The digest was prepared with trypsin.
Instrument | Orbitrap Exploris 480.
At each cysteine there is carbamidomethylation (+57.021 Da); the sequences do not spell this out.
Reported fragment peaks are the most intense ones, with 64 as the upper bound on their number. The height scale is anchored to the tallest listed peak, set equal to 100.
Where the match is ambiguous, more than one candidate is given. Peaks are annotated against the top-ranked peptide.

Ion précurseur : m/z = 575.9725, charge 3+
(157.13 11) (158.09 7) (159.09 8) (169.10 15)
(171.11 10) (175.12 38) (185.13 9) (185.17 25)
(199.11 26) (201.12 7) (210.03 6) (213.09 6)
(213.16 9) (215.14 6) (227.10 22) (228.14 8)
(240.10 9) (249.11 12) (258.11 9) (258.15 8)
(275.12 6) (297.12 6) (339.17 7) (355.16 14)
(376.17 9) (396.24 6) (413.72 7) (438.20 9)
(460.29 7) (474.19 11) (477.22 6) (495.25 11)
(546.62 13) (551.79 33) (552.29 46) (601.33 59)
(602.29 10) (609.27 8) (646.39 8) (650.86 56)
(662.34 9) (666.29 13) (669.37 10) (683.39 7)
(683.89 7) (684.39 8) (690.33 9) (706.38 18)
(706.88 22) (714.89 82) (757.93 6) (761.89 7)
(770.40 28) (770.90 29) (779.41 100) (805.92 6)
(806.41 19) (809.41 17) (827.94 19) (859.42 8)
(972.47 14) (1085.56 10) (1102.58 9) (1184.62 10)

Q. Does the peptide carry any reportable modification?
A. The answer is no.

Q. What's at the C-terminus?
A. Residue: arginine (R).

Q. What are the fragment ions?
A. 175.12 is y1; 413.72 is y6^2+; 495.25 is y7^2+; 1102.58 is y8; 551.79 is y8^2+; 601.33 is y9^2+; 650.86 is y10^2+; 714.89 is y11^2+; 779.41 is y12^2+; 827.94 is y13^2+; 552.29 is y13^3+; 169.10 is b2; 158.09 is y1-17; 662.34 is y5-17; 809.41 is y6-17; 972.47 is y7-17; 1085.56 is y8-17; 1184.62 is y9-17; 706.38 is y11-17^2+; 770.40 is y12-18^2+; 770.90 is y12-17^2+; 185.17 is VL-28 internal; 199.11 is PE-28 internal; 213.16 is VL internal; 227.10 is PE internal; 228.14 is QV internal; 240.10 is EQ-18 internal; 258.11 is EQ internal; 355.16 is PEQ internal; 706.88 is y11-17^2+ isotope

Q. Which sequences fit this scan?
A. APEQVVLYFNAYRR (prob. 99%)